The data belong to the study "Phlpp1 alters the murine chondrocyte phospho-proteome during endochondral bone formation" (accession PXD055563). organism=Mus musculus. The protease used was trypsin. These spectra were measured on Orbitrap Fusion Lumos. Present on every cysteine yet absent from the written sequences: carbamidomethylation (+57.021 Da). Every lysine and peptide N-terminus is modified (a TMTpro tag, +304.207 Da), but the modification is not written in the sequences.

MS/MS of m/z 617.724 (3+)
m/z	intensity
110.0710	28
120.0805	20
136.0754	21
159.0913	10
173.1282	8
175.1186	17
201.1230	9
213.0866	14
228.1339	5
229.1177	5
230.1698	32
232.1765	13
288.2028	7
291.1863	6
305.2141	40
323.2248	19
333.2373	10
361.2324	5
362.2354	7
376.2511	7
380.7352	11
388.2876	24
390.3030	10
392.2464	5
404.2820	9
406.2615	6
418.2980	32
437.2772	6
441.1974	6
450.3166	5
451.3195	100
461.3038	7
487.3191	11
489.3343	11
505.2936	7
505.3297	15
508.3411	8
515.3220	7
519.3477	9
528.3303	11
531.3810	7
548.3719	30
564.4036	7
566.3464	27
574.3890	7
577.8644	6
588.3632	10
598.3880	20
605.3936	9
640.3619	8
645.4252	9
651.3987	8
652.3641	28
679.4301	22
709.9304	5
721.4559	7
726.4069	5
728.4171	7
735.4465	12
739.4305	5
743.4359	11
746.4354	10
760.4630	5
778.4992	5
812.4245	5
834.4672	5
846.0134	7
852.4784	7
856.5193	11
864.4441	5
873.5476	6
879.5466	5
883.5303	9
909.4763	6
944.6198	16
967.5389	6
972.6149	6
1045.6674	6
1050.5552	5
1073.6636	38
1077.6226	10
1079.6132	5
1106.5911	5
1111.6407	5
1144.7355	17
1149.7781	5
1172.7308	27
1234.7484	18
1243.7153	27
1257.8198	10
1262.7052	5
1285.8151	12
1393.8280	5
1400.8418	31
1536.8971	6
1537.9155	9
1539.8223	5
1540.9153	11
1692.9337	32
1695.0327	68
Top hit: LRGELVTVLDK [0.99]
PTMs: only the fixed ones
Chemical formula: C71[13C]14H149N17[15N]4O23
Calculated monoisotopic mass: 1850.1486 Da
Intensity explained: 36%
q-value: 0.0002
Protein match: Long-chain fatty acid transport protein 6 (Slc27a6, E9Q9W4)
Residues: 49-59
Order not fixed by the main ion series: R2-E4
Ions assigned: 305.2141 is cleaved tag, 380.7352 is b4^2, 390.3030 is a1, 418.2980 is b1, 437.2772 is b5^2, 451.3195 is y1, 528.3303 is b7-H2O^2, 566.3464 is y2, 577.8644 is b8-H2O^2, 679.4301 is y3, 743.4359 is b4-NH3, 760.4630 is b4, 778.4992 is y4, 856.5193 is b5-NH3, 873.5476 is b5, 879.5466 is y5, 944.6198 is a6, 972.6149 is b6, 1045.6674 is a7, 1073.6636 is b7, 1144.7355 is a8, 1172.7308 is b8, 1257.8198 is a9, 1285.8151 is b9, 1400.8418 is b10
Probable second peptide in the scan: STFVLDEFKR (3+, m/z 617.36): 175.1186 is y1, 640.3619 is b3, 739.4305 is b4, 883.5303 is y4, 967.5389 is b6, 1111.6407 is y6